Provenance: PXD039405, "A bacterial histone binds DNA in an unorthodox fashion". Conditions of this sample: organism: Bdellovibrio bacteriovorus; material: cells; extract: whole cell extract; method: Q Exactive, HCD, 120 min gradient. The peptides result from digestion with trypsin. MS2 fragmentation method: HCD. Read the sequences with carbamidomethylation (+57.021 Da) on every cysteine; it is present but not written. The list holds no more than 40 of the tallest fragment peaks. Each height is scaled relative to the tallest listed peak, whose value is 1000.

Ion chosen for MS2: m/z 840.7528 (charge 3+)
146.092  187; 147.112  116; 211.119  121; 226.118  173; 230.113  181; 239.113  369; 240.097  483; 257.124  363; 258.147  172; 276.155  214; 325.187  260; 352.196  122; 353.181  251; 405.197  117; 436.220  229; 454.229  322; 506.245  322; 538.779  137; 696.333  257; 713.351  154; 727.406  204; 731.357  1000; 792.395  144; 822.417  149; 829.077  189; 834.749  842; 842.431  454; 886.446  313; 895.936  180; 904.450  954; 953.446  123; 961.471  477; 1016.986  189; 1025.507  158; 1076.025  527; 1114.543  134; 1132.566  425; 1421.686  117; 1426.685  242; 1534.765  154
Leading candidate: QQITQNPQRPVNEQQPQTEEK (99%)
Modifications: none
Monoisotopic mass: 2519.2364 Da
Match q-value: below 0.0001
Protein match: Sec-independent protein translocase protein TatA (tatA, Q6MK41)
Observed mass: 2519.237 Da
Order taken from the database: P7-R9, P10-Q15, P16-Q17
Assignments:
147.112	y1 +K
276.155	y2 +E
405.197	y3 +E
506.245	y4 +T
731.357	y6 +PQ
1426.685	y12
904.450	y15^2 +PQR
961.471	y16^2 +N
1025.507	y17^2 +Q
1076.025	y18^2 +T
1132.566	y19^2 +I
257.124	b2 +QQ
713.351	b6
258.147	y2-18
895.936	y15-17^2
1016.986	y17-17^2
239.113	b2-18
240.097	b2-17
352.196	b3-18
353.181	b3-17
454.229	b4-17
696.333	b6-17
792.395	b7-18
538.779	b9-18^2
822.417	b14-18^2
886.446	b15-18^2
1114.543	b19-17^2
834.749	precursor-18^3
226.118	int. PQ
230.113	int. TQ